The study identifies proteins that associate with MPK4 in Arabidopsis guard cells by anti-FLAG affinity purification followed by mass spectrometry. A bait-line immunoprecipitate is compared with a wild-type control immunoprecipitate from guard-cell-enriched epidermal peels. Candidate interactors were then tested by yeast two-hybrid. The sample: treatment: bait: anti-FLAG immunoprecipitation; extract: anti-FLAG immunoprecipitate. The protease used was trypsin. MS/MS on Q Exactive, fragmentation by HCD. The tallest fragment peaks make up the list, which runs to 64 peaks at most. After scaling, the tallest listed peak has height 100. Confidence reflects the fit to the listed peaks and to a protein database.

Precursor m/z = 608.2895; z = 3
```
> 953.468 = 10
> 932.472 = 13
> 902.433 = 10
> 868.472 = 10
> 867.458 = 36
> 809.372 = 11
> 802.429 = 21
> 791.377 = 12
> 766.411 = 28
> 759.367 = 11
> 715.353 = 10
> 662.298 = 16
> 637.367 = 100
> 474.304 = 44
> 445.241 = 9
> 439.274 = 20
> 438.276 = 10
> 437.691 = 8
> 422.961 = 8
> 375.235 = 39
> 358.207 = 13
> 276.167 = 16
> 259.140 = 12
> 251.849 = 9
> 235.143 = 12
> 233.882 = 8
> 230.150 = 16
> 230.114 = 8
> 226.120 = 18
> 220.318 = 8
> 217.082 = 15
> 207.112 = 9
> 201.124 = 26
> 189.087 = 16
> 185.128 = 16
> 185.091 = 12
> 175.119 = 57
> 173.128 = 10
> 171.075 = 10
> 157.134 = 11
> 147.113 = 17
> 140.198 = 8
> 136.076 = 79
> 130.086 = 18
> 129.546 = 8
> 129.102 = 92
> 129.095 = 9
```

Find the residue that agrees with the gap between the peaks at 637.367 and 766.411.
The gap is 129.044, which matches glutamate (E), residue mass 129.043.

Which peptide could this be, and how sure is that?
TKSETDFM(+15.99)TEYVVTR (prob. 99%)

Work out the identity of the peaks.
136.076 imm(Y), 173.128 internal-VT-CO, 175.119 y1, 189.087 internal-SE-CO, 201.124 internal-VT, 217.082 internal-SE, 230.150 b2, 259.140 y2-NH3, 276.167 y2, 358.207 y3-NH3, 375.235 y3, 474.304 y4, 637.367 y5, 662.298 b6, 766.411 y6, 809.372 b7, 867.458 y7

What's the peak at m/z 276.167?
Peak m/z 276.167 -> y2: the last 2 residues (TR), charge 1+.

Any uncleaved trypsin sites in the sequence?
Number missed: 1, directly after K2.